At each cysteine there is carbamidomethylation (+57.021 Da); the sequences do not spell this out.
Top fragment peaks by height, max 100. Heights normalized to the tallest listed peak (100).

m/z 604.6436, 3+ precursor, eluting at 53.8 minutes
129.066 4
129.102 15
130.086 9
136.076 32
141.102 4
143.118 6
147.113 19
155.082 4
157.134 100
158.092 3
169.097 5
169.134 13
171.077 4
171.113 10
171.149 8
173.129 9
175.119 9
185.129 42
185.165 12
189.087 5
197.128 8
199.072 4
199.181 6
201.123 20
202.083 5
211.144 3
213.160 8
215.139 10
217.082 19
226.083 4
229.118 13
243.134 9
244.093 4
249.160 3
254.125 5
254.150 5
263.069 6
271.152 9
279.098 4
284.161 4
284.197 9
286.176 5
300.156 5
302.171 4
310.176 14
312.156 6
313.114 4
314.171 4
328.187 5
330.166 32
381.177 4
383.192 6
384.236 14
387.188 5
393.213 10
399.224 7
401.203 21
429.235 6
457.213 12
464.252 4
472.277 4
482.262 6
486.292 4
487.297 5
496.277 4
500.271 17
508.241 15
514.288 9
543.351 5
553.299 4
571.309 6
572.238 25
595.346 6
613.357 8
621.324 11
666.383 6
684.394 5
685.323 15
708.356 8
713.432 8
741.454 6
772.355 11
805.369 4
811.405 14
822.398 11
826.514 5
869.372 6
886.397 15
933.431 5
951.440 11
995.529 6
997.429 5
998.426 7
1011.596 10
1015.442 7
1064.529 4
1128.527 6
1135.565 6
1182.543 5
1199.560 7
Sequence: AITDIVALENSLDM(+15.99)YK [secure]
Mods: oxidation on M14; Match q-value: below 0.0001; Protein: Type II secretion system core protein G (epsG, B6EGP0); Position in protein: 48-63; Species: Aliivibrio salmonicida; Precursor neutral mass: 1810.909 Da; Residues whose order the peaks leave open: A1-I2
Fragment assignments: 147.113 y1; 310.176 y2; 457.213 y3; 572.238 y4; 685.323 y5; 772.355 y6; 886.397 y7; 1015.442 y8; 1128.527 y9; 1199.560 y10; 185.129 b2; 286.176 b3; 401.203 b4; 514.288 b5; 613.357 b6; 684.394 b7; 129.102 y1-H2O; 130.086 y1-NH3; 393.213 y3-CH4SO; 508.241 y4-CH4SO; 621.324 y5-CH4SO; 708.356 y6-CH4SO; 822.398 y7-CH4SO; 869.372 y7-NH3; 951.440 y8-CH4SO; 997.429 y8-H2O; 1064.529 y9-CH4SO; 1135.565 y10-CH4SO; 1182.543 y10-NH3; 383.192 b4-H2O; 496.277 b5-H2O; 595.346 b6-H2O; 666.383 b7-H2O; 157.134 a2; 486.292 a5; 143.118 int VA-CO; 171.113 int VA; 173.129 int SL-CO; 185.165 int IV-CO; 189.087 int TD-CO; 197.128 int IT-H2O; 199.072 int TD-H2O; 201.123 int SL; 202.083 int NS; 213.160 int IV; 215.139 int IT; 217.082 int TD; 226.083 int EN-H2O; 229.118 int DI; 243.134 int LE; 244.093 int EN; 263.069 int DM(+15.99); 284.197 int IVA; 312.156 int ITD-H2O; 314.171 int ALE; 328.187 int DIV; 330.166 int ITD; 399.224 int DIVA; 429.235 int TDIV; 136.076 immonium Y

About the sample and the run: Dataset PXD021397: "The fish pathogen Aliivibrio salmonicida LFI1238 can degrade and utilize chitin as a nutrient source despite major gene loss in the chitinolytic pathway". The sample derives from Aliivibrio salmonicida LFI1238. Cultures in minimal medium with 1% beta-chitin harvested at mid-exponential phase; supernatant, pellet and chitin-bound fractions; BugBuster lysis, TCA precipitation, short SDS-gel cleanup, in-gel trypsin digestion, C18 ZipTip; label-free LC-MS/MS on Q Exactive. Conditions of this sample: strain: LFI1238; medium: minimal medium with 1% beta-chitin as sole carbon source; time: mid-exponential phase. Protease used: trypsin. For these measurements the instrument was Q Exactive and fragmentation was done by HCD.